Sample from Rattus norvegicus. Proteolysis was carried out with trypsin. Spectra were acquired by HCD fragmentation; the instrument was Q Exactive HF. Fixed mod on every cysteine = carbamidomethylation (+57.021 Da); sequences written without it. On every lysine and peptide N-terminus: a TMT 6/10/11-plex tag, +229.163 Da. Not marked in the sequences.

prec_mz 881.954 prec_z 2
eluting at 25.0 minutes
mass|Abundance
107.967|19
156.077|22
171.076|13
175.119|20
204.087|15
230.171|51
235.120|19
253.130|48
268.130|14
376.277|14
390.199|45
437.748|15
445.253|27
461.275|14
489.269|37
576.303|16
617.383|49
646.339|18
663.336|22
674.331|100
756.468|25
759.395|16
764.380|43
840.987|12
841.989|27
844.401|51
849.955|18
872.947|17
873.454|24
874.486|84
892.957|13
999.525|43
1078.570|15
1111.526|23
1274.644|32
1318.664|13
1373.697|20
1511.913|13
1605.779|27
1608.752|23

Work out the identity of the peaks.
175.12 y1 | 230.17 cleaved tag | 390.20 b1 | 445.25 y4 | 461.28 a2 | 489.27 b2 | 576.30 b3 | 663.34 b4 | 764.38 b5 | 872.95 parent-H2O++ | 873.45 parent-NH3++ | 999.53 y10 | 1274.64 y13 | 1318.66 b11 | 1373.70 y14

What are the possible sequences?
1. CVSSTPAGSIEAQAR (99%)